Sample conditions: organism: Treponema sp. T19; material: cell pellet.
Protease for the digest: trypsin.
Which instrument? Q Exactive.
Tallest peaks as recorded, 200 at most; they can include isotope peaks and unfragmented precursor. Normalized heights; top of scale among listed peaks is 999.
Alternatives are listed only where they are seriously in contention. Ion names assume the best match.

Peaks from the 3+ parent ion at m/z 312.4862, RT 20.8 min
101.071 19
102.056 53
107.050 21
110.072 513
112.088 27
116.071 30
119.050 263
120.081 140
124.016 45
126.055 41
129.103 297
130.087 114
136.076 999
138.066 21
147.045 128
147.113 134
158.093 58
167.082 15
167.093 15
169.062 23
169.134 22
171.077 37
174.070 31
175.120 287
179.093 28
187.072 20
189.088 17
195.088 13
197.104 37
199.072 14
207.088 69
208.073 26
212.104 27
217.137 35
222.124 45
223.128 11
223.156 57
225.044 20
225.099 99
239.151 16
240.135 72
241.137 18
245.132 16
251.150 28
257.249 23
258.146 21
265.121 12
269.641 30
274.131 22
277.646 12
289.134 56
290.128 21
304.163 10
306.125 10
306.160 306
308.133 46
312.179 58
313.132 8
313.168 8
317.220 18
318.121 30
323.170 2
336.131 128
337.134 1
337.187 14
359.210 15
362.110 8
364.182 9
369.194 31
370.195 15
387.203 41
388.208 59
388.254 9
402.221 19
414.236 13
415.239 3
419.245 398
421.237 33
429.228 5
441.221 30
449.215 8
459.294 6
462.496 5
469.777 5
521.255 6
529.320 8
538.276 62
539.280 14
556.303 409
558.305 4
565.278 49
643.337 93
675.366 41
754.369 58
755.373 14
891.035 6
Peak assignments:
mz,ion
175.12,y1
306.16,y2
419.25,y3
556.30,y4
643.34,y5
158.09,y1-17
289.13,y2-17
402.22,y3-17
754.37,y6-18
265.12,a2
197.10,int SH-28
207.09,int SH-18
217.14,int IM-28
223.16,int HI-28
225.10,int SH
245.13,int IM
251.15,int HI
102.06,E immonium
110.07,H immonium
112.09,R-17 immonium
136.08,Y immonium
755.37,y6-18 M+1
Peptide call: YESHIMR
How sure: very strong, 99%
Other contenders: none
Theoretical neutral mass: 934.4331 Da | Protein match: Metallo-beta-lactamase (HMPREF9195_01613, A0AA87NR17) | Location: 455-461 | Measured neutral mass: 934.437 Da